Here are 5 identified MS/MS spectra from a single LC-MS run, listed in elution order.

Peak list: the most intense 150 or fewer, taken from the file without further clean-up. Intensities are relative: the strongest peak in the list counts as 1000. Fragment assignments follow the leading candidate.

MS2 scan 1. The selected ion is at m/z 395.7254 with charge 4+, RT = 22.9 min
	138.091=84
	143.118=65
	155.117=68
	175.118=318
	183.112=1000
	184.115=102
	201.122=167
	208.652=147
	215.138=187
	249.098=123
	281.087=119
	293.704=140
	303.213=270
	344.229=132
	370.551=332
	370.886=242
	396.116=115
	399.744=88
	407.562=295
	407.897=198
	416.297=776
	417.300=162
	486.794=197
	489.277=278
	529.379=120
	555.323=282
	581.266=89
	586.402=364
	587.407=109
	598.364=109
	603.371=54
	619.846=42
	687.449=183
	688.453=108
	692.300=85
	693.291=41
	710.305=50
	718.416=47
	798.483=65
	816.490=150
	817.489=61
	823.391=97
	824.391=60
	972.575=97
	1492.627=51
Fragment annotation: 175.118 = y1 | 303.213 = y2 | 416.297 = y3 | 208.652 = y3++ | 529.379 = y4 | 586.402 = y5 | 293.704 = y5++ | 687.449 = y6 | 344.229 = y6++ | 816.490 = y7 | 972.575 = y9 | 486.794 = y9++ | 555.323 = y10++ | 370.551 = y10+++ | 619.846 = y11++ | 798.483 = y7-H2O | 399.744 = y7-H2O++ | 201.122 = a2 | 370.886 = y10+++ iso1 | 417.300 = y3 iso1 | 587.407 = y5 iso1 | 688.453 = y6 iso1 | 817.489 = y7 iso1
Sequence: EVLEHGVETGIIKR 99%
Formula: C69H118N20O22 | Explained intensity: 58% | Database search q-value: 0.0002 | Residues whose order the peaks leave open: E1-L3, G6-V7

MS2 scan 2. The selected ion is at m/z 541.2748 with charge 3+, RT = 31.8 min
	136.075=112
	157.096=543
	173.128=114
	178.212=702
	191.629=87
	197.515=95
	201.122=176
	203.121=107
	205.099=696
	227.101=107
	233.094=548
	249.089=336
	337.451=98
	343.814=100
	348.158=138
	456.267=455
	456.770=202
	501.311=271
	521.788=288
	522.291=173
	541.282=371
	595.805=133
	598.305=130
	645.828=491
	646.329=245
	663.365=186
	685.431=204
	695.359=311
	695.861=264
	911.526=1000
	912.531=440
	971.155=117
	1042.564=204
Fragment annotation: 501.311 = y4 | 685.431 = y6 | 911.526 = y8 | 456.267 = y8++ | 1042.564 = y9 | 521.788 = y9++ | 645.828 = y11++ | 695.359 = y12++ | 233.094 = b2 | 663.365 = y12-CH4SO++ | 205.099 = a2 | 173.128 = internal VT-CO | 201.122 = internal VT | 227.101 = internal PE | 249.089 = internal TM(+15.99) | 348.158 = internal VTM(+15.99) | 456.770 = y8++ iso1 | 522.291 = y9++ iso1 | 646.329 = y11++ iso1 | 695.861 = y12++ iso1 | 912.531 = y8 iso1
Sequence: TMVTM(+15.99)MPEALTKPR 90%
Formula: C68H120N18O21S3 | Explained intensity: 73% | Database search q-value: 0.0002 | Residues whose order the peaks leave open: T1-M2, T4-M5, P7-E8, A9-L10, T11-R14

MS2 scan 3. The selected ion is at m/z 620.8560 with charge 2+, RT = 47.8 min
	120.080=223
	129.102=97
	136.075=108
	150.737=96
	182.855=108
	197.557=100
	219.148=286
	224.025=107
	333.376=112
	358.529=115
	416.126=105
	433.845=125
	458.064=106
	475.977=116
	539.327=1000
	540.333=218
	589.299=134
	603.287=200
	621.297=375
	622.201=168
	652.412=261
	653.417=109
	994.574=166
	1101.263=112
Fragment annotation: 539.327 = y5 | 652.412 = y6 | 994.574 = y9 | 589.299 = b5 | 219.148 = a2 | 120.080 = F immonium | 540.333 = y5 iso1 | 653.417 = y6 iso1
Sequence: FVNDLLPAPVR 90%
Formula: C58H93N15O15 | Explained intensity: 53% | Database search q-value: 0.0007 | Residues whose order the peaks leave open: F1-V2, N3-L5, P7-R11

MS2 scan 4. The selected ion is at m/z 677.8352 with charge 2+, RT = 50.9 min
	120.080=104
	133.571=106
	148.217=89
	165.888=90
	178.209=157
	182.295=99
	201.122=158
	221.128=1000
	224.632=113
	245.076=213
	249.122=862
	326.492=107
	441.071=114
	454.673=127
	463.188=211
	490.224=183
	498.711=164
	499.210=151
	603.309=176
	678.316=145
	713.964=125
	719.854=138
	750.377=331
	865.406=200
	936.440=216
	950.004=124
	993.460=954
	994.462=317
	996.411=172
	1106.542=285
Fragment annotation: 490.224 = y4 | 603.309 = y5 | 750.377 = y6 | 865.406 = y7 | 936.440 = y8 | 993.460 = y9 | 1106.542 = y10 | 249.122 = b2 | 221.128 = a2 | 120.080 = F immonium | 994.462 = y9 iso1
Sequence: TFIGADFIEEGR 99%
Formula: C61H91N15O20 | Explained intensity: 64% | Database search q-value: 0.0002 | Residues whose order the peaks leave open: T1-F2, E9-R12

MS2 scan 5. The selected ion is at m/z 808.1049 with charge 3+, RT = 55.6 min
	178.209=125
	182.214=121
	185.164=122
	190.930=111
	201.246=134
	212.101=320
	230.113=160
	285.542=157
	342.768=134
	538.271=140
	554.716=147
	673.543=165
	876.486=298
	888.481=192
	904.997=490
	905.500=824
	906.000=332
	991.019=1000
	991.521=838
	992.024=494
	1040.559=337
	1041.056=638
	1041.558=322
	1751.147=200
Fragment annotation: 888.481 = y8 | 876.486 = y16++ | 904.997 = y17++ | 991.019 = y19++ | 1040.559 = y20++ | 230.113 = b3 | 212.101 = b3-H2O | 905.500 = y17++ iso1 | 906.000 = y17++ iso2 | 991.521 = y19++ iso1 | 992.024 = y19++ iso2 | 1041.056 = y20++ iso1 | 1041.558 = y20++ iso2
Sequence: GATLVGDGPLTRPALDLLTSQGNR 90%
Formula: C103H176N32O35 | Explained intensity: 80% | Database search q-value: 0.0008 | Residues whose order the peaks leave open: G1-T3, G6-D7, P9-D16, L17-R24

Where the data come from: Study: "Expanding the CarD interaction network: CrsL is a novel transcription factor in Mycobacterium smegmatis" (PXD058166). The sample is from Mycolicibacterium smegmatis. The protein sample was treated with trypsin for digestion. Instrument used: Orbitrap Fusion Lumos. Fragmentation used: HCD.